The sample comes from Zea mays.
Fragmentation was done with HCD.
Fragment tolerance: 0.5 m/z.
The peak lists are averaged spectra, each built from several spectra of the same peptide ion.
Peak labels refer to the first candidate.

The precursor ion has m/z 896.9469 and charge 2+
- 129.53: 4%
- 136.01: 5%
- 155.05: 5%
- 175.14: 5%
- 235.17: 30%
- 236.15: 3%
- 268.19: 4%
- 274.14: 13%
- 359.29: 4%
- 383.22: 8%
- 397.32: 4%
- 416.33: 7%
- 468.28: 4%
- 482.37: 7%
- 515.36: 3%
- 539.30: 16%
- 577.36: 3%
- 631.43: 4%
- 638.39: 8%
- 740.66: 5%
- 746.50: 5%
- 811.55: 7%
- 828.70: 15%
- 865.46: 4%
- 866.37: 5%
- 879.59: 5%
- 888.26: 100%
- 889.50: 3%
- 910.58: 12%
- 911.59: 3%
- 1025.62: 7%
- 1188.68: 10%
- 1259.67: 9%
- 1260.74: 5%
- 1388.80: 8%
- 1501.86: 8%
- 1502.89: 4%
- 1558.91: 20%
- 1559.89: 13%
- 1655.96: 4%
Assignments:
175.14	y1
235.17	b2
274.14	b3-H2O or y2
740.66	y6
811.55	y7
828.70	y15++
865.46	b8-H2O
888.26	p-H2O++
910.58	y8
911.59	y8 iso1
1188.68	y10
1259.67	y11
1260.74	y11 iso1
1388.80	y12
1558.91	y14
1559.89	y14 iso1
1655.96	y15
Putative IDs:
1. HPGLEAYDVAYTTTVR: high, 99%
Modified residues: none; Chemical formula: C80H121N21O26; Calculated mass: 1791.8792 Da; Share of listed intensity explained: 68%; Order taken from the database: G3-L4, Y7-D8, Y11-V15